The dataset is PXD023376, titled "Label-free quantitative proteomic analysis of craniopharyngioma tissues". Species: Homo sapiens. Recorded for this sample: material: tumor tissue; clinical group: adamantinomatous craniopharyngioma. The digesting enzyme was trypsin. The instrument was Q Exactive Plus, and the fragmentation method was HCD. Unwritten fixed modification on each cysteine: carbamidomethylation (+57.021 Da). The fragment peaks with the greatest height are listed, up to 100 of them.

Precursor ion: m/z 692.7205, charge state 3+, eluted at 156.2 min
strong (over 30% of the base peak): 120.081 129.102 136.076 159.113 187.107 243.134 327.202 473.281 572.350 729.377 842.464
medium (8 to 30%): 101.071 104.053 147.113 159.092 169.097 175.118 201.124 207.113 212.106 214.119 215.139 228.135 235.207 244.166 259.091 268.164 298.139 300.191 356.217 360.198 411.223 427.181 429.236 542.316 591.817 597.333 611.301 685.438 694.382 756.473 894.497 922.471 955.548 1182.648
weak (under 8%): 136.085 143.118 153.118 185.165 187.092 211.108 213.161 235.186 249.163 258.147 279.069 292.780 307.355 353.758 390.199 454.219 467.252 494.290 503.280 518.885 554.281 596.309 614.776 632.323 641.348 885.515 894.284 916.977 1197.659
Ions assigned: y1+ +R (175.118), y3+ +AN (360.198), y4+ +L (473.281), y5+ +V (572.350), y6+ +I (685.438), y7+ +A (756.473), y8+ +E (885.515), y11+ +PAE (1182.648), y11++ (591.817), b2+ +LS (201.124), b11+ (894.497)
Best match: LSPGLAGAAGVPAEEAIVLANR 0.90
Modifications: none
Formula: C91H154N26O29
Calculated monoisotopic mass: 2075.1375 Da
Precursor error: +1.0 ppm
Intensity explained: 20%
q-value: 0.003
Protein's organism: Homo sapiens